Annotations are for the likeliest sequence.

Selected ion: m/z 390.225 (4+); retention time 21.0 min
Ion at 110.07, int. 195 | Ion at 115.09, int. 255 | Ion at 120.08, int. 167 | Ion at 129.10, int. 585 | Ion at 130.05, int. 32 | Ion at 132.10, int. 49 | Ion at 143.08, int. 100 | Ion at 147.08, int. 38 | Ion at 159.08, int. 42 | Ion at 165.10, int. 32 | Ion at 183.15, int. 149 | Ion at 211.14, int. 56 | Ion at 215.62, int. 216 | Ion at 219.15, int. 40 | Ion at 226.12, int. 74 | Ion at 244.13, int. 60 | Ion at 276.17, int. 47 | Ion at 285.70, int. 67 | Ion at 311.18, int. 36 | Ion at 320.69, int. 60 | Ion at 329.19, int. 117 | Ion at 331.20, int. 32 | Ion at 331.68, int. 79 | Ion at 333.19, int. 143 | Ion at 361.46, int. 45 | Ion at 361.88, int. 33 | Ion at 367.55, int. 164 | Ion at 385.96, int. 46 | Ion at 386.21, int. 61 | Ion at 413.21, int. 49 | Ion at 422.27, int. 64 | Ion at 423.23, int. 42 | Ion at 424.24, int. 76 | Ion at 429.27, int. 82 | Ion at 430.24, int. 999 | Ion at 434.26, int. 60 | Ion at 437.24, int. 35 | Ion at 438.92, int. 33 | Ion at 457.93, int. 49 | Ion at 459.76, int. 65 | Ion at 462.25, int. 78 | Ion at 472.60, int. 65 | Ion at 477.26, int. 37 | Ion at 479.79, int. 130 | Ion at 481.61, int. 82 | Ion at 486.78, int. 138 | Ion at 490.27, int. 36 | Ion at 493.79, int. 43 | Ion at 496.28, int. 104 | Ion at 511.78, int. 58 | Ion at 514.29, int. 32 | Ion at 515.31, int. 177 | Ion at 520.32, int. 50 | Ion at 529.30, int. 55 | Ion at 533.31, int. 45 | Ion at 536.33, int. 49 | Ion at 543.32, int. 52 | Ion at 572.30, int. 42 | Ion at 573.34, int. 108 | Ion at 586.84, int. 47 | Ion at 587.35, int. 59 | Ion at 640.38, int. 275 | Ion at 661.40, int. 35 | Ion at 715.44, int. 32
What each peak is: 276.17 y2+ +RT, 333.19 y3+ +G, 430.24 y4+ +P, 215.62 y4++, 543.32 y5+ +L, 640.38 y6+ +P, 320.69 y6++, 586.84 y10++, 434.26 y11+++ +K, 472.60 y12+++ +D, 496.28 y13+++ +A, 143.08 b2+ +AA, 459.76 b8++, 413.21 y4-NH3+, 115.09 a2+, 183.15 internal PL-CO, 211.14 internal PL, 244.13 internal DK, 311.18 internal PGR, 533.31 internal KKEF, 120.08 Imm-F
Peptide call: AADKKEFKPLPGRT, probability 0.99
Mods: none | Formula: C70H116N20O20 | Cleavages seen: 9 of 13 | Protein's organism: Homo sapiens | Peptide ends: one end was not made by the enzyme

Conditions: The sample derives from Homo sapiens. Sample details: material: prefrontal cortex, sarkosyl-insoluble filament extract; clinical group: FTLD-TDP type C; extract: sarkosyl-insoluble, chymotrypsin digest; fraction: 3. Cleaved with chymotrypsin. Mass spectrometer Q Exactive Plus, fragmentation HCD.